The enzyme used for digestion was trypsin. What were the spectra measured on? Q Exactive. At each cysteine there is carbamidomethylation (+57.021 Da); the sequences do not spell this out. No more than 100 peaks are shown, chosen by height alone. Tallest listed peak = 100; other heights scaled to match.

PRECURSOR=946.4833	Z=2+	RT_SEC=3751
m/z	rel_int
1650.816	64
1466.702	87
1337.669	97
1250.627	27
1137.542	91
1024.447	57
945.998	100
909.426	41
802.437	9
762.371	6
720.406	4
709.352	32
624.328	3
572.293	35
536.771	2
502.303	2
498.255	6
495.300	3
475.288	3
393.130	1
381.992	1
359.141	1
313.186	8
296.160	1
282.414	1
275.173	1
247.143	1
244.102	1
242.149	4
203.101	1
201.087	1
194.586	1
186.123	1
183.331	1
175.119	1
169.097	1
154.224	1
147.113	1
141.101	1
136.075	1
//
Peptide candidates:
1. IQALESILDAEHPNWR | secure
Modified residues: none
Molecular formula: C84H130N24O26
Mass error: -3.6 ppm
Explained intensity: 79%
Order taken from the database: I1-Q2, A10-E11, P13-W15
Ions assigned: 175.119 y1 | 201.087 int. AE | 242.149 b2 | 296.160 b3-NH3 | 313.186 b3 | 572.293 y4 | 624.328 b6-H2O | 709.352 y5 | 909.426 y7 | 1024.447 y8 | 1137.542 y9 | 1250.627 y10 | 1337.669 y11 | 1466.702 y12 | 1650.816 y14